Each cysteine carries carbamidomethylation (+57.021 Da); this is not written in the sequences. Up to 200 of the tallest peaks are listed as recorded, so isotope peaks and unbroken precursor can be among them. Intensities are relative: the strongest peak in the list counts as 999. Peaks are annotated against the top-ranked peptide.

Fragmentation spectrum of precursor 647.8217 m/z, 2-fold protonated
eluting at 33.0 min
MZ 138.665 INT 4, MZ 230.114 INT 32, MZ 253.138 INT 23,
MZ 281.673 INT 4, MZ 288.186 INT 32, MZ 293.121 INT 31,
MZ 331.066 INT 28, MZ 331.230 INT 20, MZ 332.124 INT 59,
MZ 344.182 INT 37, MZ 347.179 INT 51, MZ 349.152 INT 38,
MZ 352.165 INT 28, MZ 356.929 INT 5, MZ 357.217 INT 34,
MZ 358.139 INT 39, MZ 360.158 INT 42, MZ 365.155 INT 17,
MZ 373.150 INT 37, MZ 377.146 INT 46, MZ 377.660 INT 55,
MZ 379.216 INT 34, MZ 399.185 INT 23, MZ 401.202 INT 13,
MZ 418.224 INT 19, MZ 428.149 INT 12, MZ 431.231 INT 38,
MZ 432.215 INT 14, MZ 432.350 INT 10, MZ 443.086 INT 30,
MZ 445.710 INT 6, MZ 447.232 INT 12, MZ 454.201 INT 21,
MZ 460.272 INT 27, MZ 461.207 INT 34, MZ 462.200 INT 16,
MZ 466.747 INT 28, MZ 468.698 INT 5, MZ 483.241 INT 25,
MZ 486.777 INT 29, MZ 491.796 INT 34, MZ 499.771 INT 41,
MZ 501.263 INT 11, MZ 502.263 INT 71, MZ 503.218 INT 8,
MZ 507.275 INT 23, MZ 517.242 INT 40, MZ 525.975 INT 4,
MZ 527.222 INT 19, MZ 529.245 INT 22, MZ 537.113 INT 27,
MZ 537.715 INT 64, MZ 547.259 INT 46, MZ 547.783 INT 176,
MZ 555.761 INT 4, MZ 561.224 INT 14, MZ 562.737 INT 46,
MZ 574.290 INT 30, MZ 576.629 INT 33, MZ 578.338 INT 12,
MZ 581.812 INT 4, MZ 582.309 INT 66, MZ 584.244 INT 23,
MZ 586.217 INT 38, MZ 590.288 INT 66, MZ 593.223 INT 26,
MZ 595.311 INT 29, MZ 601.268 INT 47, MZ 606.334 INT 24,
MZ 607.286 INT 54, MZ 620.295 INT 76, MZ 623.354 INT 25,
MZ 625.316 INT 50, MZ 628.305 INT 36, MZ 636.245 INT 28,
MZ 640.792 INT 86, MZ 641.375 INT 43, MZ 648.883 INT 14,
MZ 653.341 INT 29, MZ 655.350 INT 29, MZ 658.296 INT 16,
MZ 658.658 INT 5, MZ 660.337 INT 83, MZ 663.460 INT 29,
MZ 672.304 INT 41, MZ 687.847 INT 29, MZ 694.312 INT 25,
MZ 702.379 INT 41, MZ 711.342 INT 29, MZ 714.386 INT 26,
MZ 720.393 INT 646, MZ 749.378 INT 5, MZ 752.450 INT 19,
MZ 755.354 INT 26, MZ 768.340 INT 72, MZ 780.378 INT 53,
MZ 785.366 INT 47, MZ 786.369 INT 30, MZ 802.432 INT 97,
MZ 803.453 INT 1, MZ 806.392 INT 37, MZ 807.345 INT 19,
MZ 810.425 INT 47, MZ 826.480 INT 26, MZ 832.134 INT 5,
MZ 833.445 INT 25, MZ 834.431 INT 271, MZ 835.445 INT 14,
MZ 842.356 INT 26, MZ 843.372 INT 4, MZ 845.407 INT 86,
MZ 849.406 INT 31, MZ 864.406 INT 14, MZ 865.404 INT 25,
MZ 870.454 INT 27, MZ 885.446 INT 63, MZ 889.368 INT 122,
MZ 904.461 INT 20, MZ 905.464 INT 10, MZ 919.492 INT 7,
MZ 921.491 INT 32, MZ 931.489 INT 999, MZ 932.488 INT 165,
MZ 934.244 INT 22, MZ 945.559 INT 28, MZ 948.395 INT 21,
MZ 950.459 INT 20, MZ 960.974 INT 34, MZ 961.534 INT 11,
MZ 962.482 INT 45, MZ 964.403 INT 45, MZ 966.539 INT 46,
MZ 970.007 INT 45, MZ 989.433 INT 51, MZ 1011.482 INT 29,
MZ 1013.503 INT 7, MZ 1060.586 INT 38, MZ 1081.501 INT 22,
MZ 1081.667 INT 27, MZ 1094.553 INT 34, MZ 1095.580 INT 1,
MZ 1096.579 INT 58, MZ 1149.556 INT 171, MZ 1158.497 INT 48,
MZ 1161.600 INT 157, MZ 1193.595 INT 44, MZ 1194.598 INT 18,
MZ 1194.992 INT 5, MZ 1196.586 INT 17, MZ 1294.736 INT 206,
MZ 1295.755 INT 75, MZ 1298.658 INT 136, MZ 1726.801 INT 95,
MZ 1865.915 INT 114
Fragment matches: 931.489 y8, 720.393 y6, 834.431 y7, 547.783 y9^2+, 932.488 y8 13C, 964.403 b8, 672.304 b6, 702.379 y6-H2O, 461.207 b4, 1094.553 y9, 574.290 y10-H2O^2+, 460.272 y4, 331.230 y3
ID: EAYPNPYEALK
Confidence: 99%
Modified residues: none; Chemical formula: C60H87N13O19; Calculated monoisotopic mass: 1293.6241 Da; Precursor error: +3.7 ppm; Intensity explained: 33%; Bonds covered: 7 of 10; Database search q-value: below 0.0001; Stretches of unproven order: E1-A2, A9-K11

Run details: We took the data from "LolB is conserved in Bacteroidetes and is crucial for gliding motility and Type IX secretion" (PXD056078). Sample: Flavobacterium johnsoniae. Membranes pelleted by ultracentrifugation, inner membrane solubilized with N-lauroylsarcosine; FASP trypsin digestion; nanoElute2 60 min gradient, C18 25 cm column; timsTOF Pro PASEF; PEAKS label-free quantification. Protease: trypsin. Mass spectrometer used: timsTOF Pro.